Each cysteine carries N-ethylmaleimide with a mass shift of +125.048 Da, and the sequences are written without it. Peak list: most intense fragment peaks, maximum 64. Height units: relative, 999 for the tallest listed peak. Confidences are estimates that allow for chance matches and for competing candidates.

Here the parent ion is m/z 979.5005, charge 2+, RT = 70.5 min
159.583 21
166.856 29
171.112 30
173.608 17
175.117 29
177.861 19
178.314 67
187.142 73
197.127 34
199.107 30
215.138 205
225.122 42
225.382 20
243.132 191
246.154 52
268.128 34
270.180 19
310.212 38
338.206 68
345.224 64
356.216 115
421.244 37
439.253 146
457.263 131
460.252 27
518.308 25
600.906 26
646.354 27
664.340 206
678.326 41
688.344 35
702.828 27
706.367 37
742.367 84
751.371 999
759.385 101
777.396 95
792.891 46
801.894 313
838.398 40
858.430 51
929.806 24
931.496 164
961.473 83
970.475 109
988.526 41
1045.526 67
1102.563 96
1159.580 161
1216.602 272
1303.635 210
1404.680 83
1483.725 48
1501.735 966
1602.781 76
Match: ELLTPTSGGGGGPGIGFDVAR
Match confidence: confident, 99%
Explained intensity: 83% | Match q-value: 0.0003 | Order not shown by the fragments: E1-L2, P13-I15, G16-F17
Identified fragments:
159.583 21 unknown
166.856 29 unknown
171.112 30 internal-GI
173.608 17 unknown
175.117 29 y1
177.861 19 unknown
178.314 67 unknown
187.142 73 unknown
197.127 34 unknown
199.107 30 internal-TP
215.138 205 a2
225.122 42 b2-H2O
225.382 20 unknown
243.132 191 b2
246.154 52 y2
268.128 34 unknown
270.180 19 unknown
310.212 38 unknown
338.206 68 b3-H2O
345.224 64 y3
356.216 115 b3
421.244 37 unknown
439.253 146 b4-H2O
457.263 131 b4
460.252 27 y4
518.308 25 unknown
600.906 26 unknown
646.354 27 unknown
664.340 206 y6
678.326 41 unknown
688.344 35 unknown
702.828 27 unknown
706.367 37 unknown
742.367 84 y17-H2O++
751.371 999 y17++
759.385 101 unknown
777.396 95 unknown
792.891 46 y18-H2O++
801.894 313 y18++
838.398 40 unknown
858.430 51 y19++
929.806 24 unknown
931.496 164 y9
961.473 83 unknown
970.475 109 b11
988.526 41 y10
1045.526 67 unknown
1102.563 96 y12
1159.580 161 y13
1216.602 272 y14
1303.635 210 y15
1404.680 83 y16
1483.725 48 y17-H2O
1501.735 966 y17
1602.781 76 y18

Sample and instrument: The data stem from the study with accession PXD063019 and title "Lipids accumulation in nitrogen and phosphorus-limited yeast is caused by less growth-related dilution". Species in the dataset: Yarrowia lipolytica and Rhodotorula toruloides. Proteolytic enzyme: trypsin. The technique used to fragment the peptides was HCD.